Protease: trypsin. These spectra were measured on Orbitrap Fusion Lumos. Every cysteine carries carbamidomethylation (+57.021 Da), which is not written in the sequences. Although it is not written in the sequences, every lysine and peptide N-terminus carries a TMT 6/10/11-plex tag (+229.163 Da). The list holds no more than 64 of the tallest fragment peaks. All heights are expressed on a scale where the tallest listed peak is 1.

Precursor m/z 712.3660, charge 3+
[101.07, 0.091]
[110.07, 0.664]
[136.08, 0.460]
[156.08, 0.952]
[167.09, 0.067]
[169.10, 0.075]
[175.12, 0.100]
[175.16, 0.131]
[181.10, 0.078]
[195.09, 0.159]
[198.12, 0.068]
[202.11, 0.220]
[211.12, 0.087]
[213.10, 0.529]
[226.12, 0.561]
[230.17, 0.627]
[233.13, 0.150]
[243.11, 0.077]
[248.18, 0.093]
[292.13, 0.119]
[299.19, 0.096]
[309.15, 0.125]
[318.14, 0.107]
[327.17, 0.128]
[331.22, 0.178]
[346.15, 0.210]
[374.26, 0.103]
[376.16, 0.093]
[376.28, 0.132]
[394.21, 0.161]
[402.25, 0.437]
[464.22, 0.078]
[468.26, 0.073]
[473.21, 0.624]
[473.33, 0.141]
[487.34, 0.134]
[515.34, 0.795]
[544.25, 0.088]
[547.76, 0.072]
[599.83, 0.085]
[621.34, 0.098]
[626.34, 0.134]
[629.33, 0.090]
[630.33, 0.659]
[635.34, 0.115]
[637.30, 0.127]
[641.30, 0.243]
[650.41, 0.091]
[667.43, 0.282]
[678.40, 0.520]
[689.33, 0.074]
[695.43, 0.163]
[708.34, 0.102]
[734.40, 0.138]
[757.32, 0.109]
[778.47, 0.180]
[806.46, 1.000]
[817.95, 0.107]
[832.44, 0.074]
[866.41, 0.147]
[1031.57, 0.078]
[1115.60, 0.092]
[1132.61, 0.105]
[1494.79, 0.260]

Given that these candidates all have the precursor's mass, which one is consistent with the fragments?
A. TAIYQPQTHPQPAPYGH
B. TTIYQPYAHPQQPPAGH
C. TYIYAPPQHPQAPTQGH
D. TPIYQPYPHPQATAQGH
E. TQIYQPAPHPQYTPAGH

Option A: TAIYQPQTHPQPAPYGH.

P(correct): 99%
Annotated peaks: 101.07 (Imm-Q) | 110.07 (Imm-H) | 136.08 (Imm-Y) | 156.08 (y1) | 169.10 (internal-PA) | 195.09 (y2-H2O) | 198.12 (internal-QP-CO) | 213.10 (y2) | 226.12 (internal-QP) | 230.17 (tag ion) | 292.13 (internal-YQ) | 309.15 (internal-PQT-H2O) | 318.14 (internal-PYG) | 327.17 (internal-PQT) | 331.22 (b1) | 374.26 (a2) | 376.16 (y3) | 394.21 (internal-PQPA) | 402.25 (b2) | 464.22 (internal-PQTH) | 473.21 (y4) | 487.34 (a3) | 515.34 (b3) | 544.25 (y5) | 626.34 (b9-H2O++) | 635.34 (b9++) | 641.30 (y6) | 650.41 (a4) | 678.40 (b4) | 689.33 (internal-PQTHPQ) | 778.47 (a5) | 806.46 (b5) | 866.41 (y8) | 1031.57 (b7) | 1132.61 (b8) | 1494.79 (b11)